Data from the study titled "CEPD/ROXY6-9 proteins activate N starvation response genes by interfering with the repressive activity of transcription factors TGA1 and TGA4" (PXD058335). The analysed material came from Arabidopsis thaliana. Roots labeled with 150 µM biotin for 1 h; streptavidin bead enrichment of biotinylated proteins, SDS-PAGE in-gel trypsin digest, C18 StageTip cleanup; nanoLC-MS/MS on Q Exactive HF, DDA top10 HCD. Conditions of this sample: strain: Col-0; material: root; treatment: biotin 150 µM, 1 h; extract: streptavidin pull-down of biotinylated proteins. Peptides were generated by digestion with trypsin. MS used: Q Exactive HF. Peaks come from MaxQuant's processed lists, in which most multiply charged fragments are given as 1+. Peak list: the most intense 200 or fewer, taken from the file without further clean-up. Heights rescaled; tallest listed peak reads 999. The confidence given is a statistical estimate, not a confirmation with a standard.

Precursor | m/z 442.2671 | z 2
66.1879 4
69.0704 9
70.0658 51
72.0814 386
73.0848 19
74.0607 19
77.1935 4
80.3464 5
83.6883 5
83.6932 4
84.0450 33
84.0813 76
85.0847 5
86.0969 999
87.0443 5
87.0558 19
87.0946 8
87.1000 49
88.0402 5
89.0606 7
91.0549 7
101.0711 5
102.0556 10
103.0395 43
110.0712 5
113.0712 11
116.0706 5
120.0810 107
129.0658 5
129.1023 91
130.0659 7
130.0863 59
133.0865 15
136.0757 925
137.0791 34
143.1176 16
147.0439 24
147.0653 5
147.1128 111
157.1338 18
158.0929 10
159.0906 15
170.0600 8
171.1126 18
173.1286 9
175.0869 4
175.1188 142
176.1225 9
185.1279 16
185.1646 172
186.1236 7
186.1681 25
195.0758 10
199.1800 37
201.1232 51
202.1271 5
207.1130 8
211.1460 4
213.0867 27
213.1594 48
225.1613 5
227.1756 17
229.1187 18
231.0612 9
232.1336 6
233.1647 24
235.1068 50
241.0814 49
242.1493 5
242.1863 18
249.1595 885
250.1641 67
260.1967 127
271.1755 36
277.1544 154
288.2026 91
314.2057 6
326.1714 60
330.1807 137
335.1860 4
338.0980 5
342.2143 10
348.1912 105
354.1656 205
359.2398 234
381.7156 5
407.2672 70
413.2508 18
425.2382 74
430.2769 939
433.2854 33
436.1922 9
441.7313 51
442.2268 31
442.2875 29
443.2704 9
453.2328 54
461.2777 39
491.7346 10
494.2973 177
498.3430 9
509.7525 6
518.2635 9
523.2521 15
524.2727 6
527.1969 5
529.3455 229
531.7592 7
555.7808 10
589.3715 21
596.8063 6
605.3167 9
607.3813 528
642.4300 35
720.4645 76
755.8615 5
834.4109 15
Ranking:
- YIISFLK: almost certain
Modifications: none; Error: -2.1 ppm; Share of listed intensity explained: 57%; Bonds covered: 6 of 6; Observed mass: 882.520 Da; Residues whose order the peaks leave open: none
Interpreted peaks: 84.0813: imm. K-NH3; 85.0847: imm. K-NH3 13C; 86.0969: imm. L/I; 120.0810: imm. F; 129.1023: y1-H2O; 130.0863: y1-NH3; 136.0757: imm. Y; 137.0791: imm. Y 13C; 147.1128: y1; 173.1286: internal-IS-CO; 199.1800: internal-II-CO; 201.1232: internal-IS; 202.1271: internal-IS 13C; 207.1130: internal-SF-CO; 227.1756: internal-II; 235.1068: internal-SF; 242.1863: y2-H2O; 249.1595: a2; 250.1641: a2 13C; 260.1967: y2; 277.1544: b2; 314.2057: internal-IIS; 330.1807: internal-ISF-H2O; 348.1912: internal-ISF; 407.2672: y3; 461.2777: internal-IISF; 494.2973: y4; 589.3715: y5-H2O; 607.3813: y5; 720.4645: y6